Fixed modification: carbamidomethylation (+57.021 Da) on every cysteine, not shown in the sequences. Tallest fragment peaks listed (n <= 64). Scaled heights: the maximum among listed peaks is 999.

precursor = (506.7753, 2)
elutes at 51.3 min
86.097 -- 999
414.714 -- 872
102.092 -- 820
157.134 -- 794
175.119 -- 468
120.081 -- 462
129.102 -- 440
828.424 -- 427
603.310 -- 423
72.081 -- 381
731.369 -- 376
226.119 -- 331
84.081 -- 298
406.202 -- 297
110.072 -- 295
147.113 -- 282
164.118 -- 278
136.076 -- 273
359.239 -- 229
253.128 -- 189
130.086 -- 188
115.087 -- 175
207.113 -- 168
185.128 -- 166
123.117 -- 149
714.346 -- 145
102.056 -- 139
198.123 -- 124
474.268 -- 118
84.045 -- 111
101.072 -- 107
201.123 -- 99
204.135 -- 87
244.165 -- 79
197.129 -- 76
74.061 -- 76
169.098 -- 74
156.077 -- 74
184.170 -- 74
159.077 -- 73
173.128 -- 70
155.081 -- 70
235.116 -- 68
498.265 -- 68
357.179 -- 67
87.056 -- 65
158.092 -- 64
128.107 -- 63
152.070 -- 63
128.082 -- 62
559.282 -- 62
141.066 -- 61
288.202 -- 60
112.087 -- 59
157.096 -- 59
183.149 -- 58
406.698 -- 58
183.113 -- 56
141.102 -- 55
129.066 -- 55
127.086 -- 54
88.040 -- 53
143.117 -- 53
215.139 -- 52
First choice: AIPQEDAIR
ID confidence: 0.99
Mods: none | Share of listed intensity explained: 51% | Backbone bonds with an ion: 7 of 8 | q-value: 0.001 | Species: Caenorhabditis elegans | Order taken from the database: A1-I2
Peak labels:
| m/z | ion |
|---|---|
| 84.05 | E-H2O immonium |
| 86.10 | L/I immonium |
| 88.04 | D immonium |
| 101.07 | Q immonium |
| 102.06 | E immonium |
| 112.09 | R-NH3 immonium |
| 157.13 | a2 |
| 158.09 | y1-NH3 |
| 175.12 | y1 |
| 185.13 | b2 |
| 198.12 | int PQ-CO |
| 226.12 | int PQ |
| 288.20 | y2 |
| 357.18 | y6-H2O 2+ |
| 359.24 | y3 |
| 406.20 | y7-NH3 2+ |
| 414.71 | y7 2+ |
| 474.27 | y4 |
| 498.27 | parent-NH3 2+ |
| 603.31 | y5 |
| 714.35 | y6-NH3 |
| 731.37 | y6 |
| 828.42 | y7 |

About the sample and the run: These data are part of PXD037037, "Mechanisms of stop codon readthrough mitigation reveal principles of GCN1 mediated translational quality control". The study's record names Caenorhabditis elegans and Homo sapiens. Proteins were digested with trypsin. For these measurements the instrument was Q Exactive HF and fragmentation was done by HCD.